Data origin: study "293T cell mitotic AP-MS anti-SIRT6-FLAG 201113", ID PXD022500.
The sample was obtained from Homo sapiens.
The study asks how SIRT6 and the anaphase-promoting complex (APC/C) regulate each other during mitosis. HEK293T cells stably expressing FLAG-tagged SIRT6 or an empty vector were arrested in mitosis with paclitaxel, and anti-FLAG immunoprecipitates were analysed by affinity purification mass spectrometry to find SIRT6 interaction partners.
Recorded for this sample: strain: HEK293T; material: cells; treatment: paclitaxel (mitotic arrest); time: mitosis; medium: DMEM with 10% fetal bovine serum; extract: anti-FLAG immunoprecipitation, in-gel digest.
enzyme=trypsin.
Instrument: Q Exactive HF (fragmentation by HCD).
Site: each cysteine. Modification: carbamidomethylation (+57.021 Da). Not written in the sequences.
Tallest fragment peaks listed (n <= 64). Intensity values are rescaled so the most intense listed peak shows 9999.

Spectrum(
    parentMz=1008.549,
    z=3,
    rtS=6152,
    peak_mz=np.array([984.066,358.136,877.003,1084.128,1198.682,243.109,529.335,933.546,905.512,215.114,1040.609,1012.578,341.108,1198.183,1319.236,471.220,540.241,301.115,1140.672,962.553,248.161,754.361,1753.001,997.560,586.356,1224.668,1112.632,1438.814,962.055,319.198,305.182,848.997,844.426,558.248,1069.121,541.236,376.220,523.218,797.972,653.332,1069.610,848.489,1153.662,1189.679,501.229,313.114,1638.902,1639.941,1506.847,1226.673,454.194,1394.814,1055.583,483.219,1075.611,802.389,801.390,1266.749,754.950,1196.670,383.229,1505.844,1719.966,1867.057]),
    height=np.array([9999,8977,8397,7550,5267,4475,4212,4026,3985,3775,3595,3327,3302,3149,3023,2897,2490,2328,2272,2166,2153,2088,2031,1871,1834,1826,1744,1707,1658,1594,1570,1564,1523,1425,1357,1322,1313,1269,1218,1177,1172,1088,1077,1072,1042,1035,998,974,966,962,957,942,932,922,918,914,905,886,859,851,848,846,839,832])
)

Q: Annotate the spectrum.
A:
248.161,y2
319.198,y3
529.335,y5
997.560,y10
1153.662,y11
1266.749,y12
1394.814,y13
797.972,y15^2
848.489,y16^2
1753.001,y17
877.003,y17^2
933.546,y18^2
984.066,y19^2
1040.609,y20^2
1084.128,y21^2
1140.672,y22^2
1198.183,y23^2
1075.611,y21-NH3^2
1189.679,y23-NH3^2
1438.814,y28-H2O^2
541.236,b5-NH3
301.115,internal NAD
383.229,internal PLAT
848.997,y16^2 isotope
1198.682,y23^2 isotope

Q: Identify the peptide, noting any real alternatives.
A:
- EASRNADLSITLGTSLQIRPSGNLPLATK: fairly confident, 90%